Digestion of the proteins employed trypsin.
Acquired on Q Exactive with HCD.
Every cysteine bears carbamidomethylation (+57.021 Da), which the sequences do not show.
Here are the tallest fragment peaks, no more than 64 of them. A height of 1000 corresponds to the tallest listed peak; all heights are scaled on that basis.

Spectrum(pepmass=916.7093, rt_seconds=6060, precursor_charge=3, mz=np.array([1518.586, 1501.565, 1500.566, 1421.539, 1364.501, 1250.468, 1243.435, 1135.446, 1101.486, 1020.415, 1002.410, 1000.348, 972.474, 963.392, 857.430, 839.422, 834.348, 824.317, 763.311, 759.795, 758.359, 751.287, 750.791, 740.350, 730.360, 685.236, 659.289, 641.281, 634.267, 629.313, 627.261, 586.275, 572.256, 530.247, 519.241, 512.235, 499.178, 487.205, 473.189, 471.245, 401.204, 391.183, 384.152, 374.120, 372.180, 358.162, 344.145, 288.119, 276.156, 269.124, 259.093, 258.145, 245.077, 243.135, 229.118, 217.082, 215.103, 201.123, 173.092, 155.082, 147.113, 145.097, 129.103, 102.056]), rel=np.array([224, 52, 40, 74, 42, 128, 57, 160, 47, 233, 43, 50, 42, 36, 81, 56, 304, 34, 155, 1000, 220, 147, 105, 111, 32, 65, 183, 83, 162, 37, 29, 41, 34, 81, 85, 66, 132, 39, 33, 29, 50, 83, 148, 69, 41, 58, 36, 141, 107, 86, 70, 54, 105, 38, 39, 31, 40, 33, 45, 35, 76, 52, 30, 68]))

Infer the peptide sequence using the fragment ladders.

Taking the precursor at m/z 916.7093 with its charge of 3+, we get a neutral mass of 2747.106 Da.

y series, reading in from the C-terminus, initial value water plus a proton (19.018):
y1 147.113: +128.095 = K
y2 276.156: +129.043 = E
y3 391.183: +115.027 = D
y4 519.241: +128.058 = Q
y5 634.267: +115.026 = D
y6 763.311: +129.044 = E
y7 834.348: +71.037 = A
y8 963.392: +129.044 = E
y9 1020.415: +57.023 = G
y10 1135.446: +115.031 = D
y11 1250.468: +115.022 = D
y12 1364.501: +114.033 = N
y13 1421.539: +57.038 = G
y14 1518.586: +97.047 = P
Delta (MH+ - last y): 1229.53 = a gap (residues unknown)

Stepping through the b ions from the N-terminus, beginning from a proton (1.007):
b2 173.092: +172.085 = possibly A + T (order not shown)
b3 288.119: +115.027 = D
b4 401.204: +113.085 = L/I
b5 530.247: +129.043 = E
b6 659.289: +129.042 = E
b7 758.359: +99.070 = V
b8 857.430: +99.071 = V
b10 1101.486: +244.056 = possibly D + E (order not shown)

Across the two ladders, b 1101.486 to the complement of y 1518.586: 129.05 = E

Result: <gap 172.085>DLEEVV<gap 244.056>EPGNDDGEAEDQDEK, incomplete where a mass is shown. Mass does not tell L from I, so L stands for either.

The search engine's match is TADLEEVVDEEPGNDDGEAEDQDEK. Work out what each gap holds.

172.085: TA, 172.085 by calculation
244.056: DE, 244.070 by calculation
Peptide mass: 2747.105 Da (calculated).

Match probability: 0.99
Annotation: immonium E 102.056, y1-H2O 129.103, a2 145.097, y1 147.113, b2-H2O 155.082, b2 173.092, int(DL-CO) 201.123, int(VD) 215.103, int(DE-CO) 217.082, int(DL) 229.118, int(LE) 243.135, int(DE) 245.077, y2-H2O 258.145, int(EE) 259.093, int(PGN) 269.124, y2 276.156, b3 288.119, int(VDE) 344.145, int(DLE) 358.162, int(LEE) 372.180, int(DEE) 374.120, int(PGND) 384.152, y3 391.183, b4 401.204, int(LEEV) 471.245, y8-H2O²⁺ 473.189, int(DLEE) 487.205, int(PGNDD) 499.178, b5-H2O 512.235, y4 519.241, b5 530.247, y5 634.267, b6-H2O 641.281, b6 659.289, a7 730.360, b7-H2O 740.350, y14-H2O²⁺ 750.791, y14-NH3²⁺ 751.287, b7 758.359, y14²⁺ 759.795, y6 763.311, y15²⁺ 824.317, y7 834.348, b8-H2O 839.422, b8 857.430, y8 963.392, y9-H2O 1002.410, y9 1020.415, b10 1101.486, y10 1135.446, y11 1250.468, y12 1364.501, y13 1421.539, y14-H2O 1500.566, y14-NH3 1501.565, y14 1518.586